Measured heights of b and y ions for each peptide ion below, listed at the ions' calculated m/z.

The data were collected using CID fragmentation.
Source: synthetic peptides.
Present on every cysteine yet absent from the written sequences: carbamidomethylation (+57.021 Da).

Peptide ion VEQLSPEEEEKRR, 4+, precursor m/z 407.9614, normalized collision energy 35
- 166.114, 1% (y2^2)
- 175.119, 1% (y1)
- 229.118, 6% (b2)
- 230.161, 5% (y3^2)
- 282.819, 1% (y6^3)
- 294.682, 1% (y4^2)
- 325.833, 1% (y7^3)
- 331.220, 1% (y2)
- 357.177, 6% (b3)
- 358.184, 78% (y8^3)
- 387.195, 6% (y9^3)
- 423.725, 7% (y6^2)
- 424.890, 3% (y10^3)
- 459.315, 1% (y3)
- 467.576, 18% (y11^3)
- 470.261, 19% (b4)
- 485.576, 1% (b12^3)
- 488.246, 5% (y7^2)
- 510.590, 2% (y12^3)
- 536.773, 100% (y8^2)
- 557.293, 6% (b5)
- 580.289, 4% (y9^2)
- 588.358, 1% (y4)
- 636.831, 1% (y10^2)
- 654.346, 1% (b6)
- 717.400, 1% (y5)
- 765.381, 1% (y12^2)
- 783.388, 1% (b7)
- 846.443, 1% (y6)
- 912.431, 1% (b8)
- 1041.474, 1% (b9)
- 1072.538, 1% (y8)

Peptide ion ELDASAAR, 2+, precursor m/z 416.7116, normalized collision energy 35
- 175.119, 28% (y1)
- 238.135, 1% (y5^2)
- 243.134, 24% (b2)
- 246.156, 51% (y2)
- 295.648, 12% (y6^2)
- 317.193, 59% (y3)
- 352.190, 2% (y7^2)
- 404.225, 100% (y4)
- 429.198, 2% (b4)
- 475.262, 29% (y5)
- 516.230, 3% (b5)
- 587.267, 3% (b6)
- 590.289, 46% (y6)
- 658.304, 6% (b7)
- 703.373, 3% (y7)

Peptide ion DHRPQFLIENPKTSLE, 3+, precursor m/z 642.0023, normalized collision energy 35
- 205.101, 1% (b3^2)
- 253.093, 3% (b2)
- 261.145, 5% (y2)
- 289.163, 1% (y5^2)
- 317.656, 2% (b5^2)
- 337.690, 3% (y6^2)
- 348.177, 2% (y3)
- 391.191, 15% (b6^2)
- 394.711, 1% (y7^2)
- 409.194, 4% (b3)
- 447.733, 52% (b7^2)
- 449.224, 6% (y4)
- 459.232, 1% (y8^2)
- 504.275, 43% (b8^2)
- 568.796, 50% (b9^2)
- 572.316, 5% (y10^2)
- 577.319, 15% (y5)
- 625.817, 44% (b10^2)
- 634.306, 4% (b5)
- 674.344, 37% (b11^2)
- 674.372, 37% (y6)
- 738.391, 6% (b12^2)
- 758.406, 6% (y13^2)
- 781.374, 9% (b6)
- 788.415, 22% (y7)
- 832.431, 24% (b14^2)
- 836.457, 9% (y14^2)
- 888.973, 100% (b15^2)
- 894.458, 11% (b7)
- 917.457, 19% (y8)
- 1007.542, 9% (b8)
- 1030.542, 8% (y9)
- 1136.585, 6% (b9)
- 1143.626, 1% (y10)
- 1250.628, 1% (b10)
- 1290.694, 1% (y11)

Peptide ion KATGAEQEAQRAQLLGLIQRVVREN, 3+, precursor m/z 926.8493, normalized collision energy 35
- 259.140, 1% (y4^2)
- 262.103, 1% (y2)
- 301.187, 2% (b3)
- 358.208, 3% (b4)
- 386.725, 5% (y6^2)
- 408.198, 2% (b8^2)
- 418.204, 7% (y3)
- 429.246, 8% (b5)
- 443.717, 1% (b9^2)
- 507.296, 6% (y8^2)
- 517.273, 7% (y4)
- 558.288, 17% (b6)
- 585.797, 12% (b11^2)
- 592.349, 8% (y10^2)
- 616.341, 12% (y5)
- 621.315, 6% (b12^2)
- 685.345, 14% (b13^2)
- 686.347, 7% (b7)
- 705.433, 13% (y12^2)
- 769.462, 17% (y13^2)
- 772.442, 10% (y6)
- 798.429, 39% (b15^2)
- 804.981, 43% (y14^2)
- 815.389, 20% (b8)
- 826.939, 32% (b16^2)
- 883.031, 100% (y15^2)
- 883.481, 100% (b17^2)
- 886.427, 29% (b9)
- 900.501, 67% (y7)
- 940.023, 11% (b18^2)
- 982.579, 25% (y17^2)
- 1004.053, 6% (b19^2)
- 1013.585, 9% (y8)
- 1014.485, 11% (b10)
- 1047.101, 8% (y18^2)
- 1082.103, 34% (b20^2)
- 1111.130, 28% (y19^2)
- 1126.669, 6% (y9)
- 1131.637, 12% (b21^2)
- 1170.586, 9% (b11)
- 1175.651, 45% (y20^2)
- 1181.172, 28% (b22^2)
- 1183.691, 14% (y10)
- 1211.170, 9% (y21^2)
- 1239.680, 16% (y22^2)
- 1241.623, 7% (b12)
- 1259.222, 15% (b23^2)
- 1290.204, 17% (y23^2)
- 1296.775, 15% (y11)
- 1323.744, 10% (b24^2)
- 1325.723, 32% (y24^2)
- 1369.682, 5% (b13)
- 1409.859, 3% (y12)
- 1482.766, 2% (b14)
- 1537.917, 1% (y13)
- 1595.850, 1% (b15)
- 1608.954, 6% (y14)
- 1652.871, 1% (b16)
- 1765.956, 1% (b17)